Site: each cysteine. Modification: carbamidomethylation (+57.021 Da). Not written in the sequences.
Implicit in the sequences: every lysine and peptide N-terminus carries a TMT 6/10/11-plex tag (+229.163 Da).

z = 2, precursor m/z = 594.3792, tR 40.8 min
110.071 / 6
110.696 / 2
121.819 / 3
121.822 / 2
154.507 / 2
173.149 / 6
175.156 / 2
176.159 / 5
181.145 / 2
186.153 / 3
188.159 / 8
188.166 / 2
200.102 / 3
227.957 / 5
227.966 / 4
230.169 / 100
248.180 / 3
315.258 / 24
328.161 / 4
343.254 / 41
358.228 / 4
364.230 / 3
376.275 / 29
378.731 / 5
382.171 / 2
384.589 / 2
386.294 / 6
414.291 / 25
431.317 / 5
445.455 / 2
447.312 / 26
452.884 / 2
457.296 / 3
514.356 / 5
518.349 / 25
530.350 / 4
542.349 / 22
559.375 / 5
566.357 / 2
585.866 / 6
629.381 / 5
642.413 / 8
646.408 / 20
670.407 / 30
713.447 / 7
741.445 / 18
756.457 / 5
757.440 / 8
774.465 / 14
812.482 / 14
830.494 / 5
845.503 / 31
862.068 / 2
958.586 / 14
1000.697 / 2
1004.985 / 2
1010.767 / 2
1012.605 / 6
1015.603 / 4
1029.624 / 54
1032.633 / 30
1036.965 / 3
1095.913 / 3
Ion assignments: 376.275 is y1 | 447.312 is y2 | 518.349 is y3 | 646.408 is y4 | 774.465 is y5 | 845.503 is y6 | 343.254 is b1 | 414.291 is b2 | 542.349 is b3 | 670.407 is b4 | 741.445 is b5 | 812.482 is b6 | 629.381 is y4-NH3 | 757.440 is y5-NH3 | 315.258 is a1 | 386.294 is a2 | 514.356 is a3 | 642.413 is a4 | 713.447 is a5 | 585.866 is precursor-NH3++ | 200.102 is int. AQ | 328.161 is int. AQQ | 230.169 is tag ion
Suggested sequence: LAQQAAK
Confidence: 0.99
Close rivals: none in contention
Elemental formula: C47[13C]8H96N12[15N]2O14
Share of listed intensity explained: 67%
Backbone bonds with an ion: 6 of 6
Observed mass: 1186.744 Da

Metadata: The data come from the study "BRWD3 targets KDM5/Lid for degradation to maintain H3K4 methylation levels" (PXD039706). organism=Drosophila melanogaster. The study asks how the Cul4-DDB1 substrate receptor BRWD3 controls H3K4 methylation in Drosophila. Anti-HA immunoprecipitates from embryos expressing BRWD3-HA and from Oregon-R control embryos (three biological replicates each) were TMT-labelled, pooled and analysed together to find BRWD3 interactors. Sample details: material: embryos; time: 18-24 h after egg laying; extract: anti-HA immunoprecipitation; mixed conditions: BRWD3-HA IP and Oregon-R control IP, 3 replicates each. The digest was prepared with trypsin. Instrument used: Orbitrap Fusion. Fragmentation used: HCD.